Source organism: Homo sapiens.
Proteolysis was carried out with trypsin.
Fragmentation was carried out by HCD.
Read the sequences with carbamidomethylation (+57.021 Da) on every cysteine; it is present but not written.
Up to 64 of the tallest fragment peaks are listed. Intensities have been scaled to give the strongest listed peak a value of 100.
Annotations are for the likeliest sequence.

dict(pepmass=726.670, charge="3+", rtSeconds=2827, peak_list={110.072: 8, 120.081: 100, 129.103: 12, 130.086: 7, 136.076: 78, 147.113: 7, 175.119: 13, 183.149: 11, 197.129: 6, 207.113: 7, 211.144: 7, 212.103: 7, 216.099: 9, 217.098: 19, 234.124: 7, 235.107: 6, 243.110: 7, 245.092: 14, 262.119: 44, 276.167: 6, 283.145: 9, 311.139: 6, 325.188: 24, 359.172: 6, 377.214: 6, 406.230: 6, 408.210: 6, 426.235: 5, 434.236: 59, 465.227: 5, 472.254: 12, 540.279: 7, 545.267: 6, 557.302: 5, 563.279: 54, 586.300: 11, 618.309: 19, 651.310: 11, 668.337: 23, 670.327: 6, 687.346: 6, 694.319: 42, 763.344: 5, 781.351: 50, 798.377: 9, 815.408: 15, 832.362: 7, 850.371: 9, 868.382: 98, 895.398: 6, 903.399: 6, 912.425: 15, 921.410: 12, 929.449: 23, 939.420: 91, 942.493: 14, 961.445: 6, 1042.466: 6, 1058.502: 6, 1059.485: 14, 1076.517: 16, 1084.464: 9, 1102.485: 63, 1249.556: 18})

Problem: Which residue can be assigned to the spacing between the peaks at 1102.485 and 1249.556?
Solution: It works out to 147.071, which fits phenylalanine (F) (residue mass 147.068).

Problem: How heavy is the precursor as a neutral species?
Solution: Evaluating 3 × (m/z − 1.00728) gives 2176.988 Da.

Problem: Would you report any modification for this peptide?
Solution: No, nothing to report.

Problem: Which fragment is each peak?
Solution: Imm-F = 120.081; y8 = 868.382; y9 = 939.420; Imm-Y = 136.076; y10 = 1102.485; y4 = 434.236; y5 = 563.279; y7 = 781.351; b2 = 262.119; y6 = 694.319; NPL internal = 325.188; PLNTNQ internal = 668.337; b8 = 929.449; y11 = 1249.556; b9 = 1076.517; b8-NH3 = 912.425; b9-NH3 = 1059.485; b2-NH3 = 245.092; y1 = 175.119; b4 = 472.254; y9-H2O = 921.410; PL-CO internal = 183.149; b5 = 586.300; y8-H2O = 850.371; y10-H2O = 1084.464; NT internal = 216.099; FY-CO internal = 283.145; NP internal = 212.103; PLNTN internal = 540.279; YA-CO internal = 207.113; PL internal = 211.144; NQ internal = 243.110; a2 = 234.124; FY internal = 311.139; YA internal = 235.107; y3 = 377.214; b6 = 687.346; y5-H2O = 545.267; b9-H2O = 1058.502; y2 = 276.167; b3 = 359.172; y7-H2O = 763.344; PLNT internal = 426.235

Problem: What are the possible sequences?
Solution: FNPLNTNQFYASSMEGTTR 0.99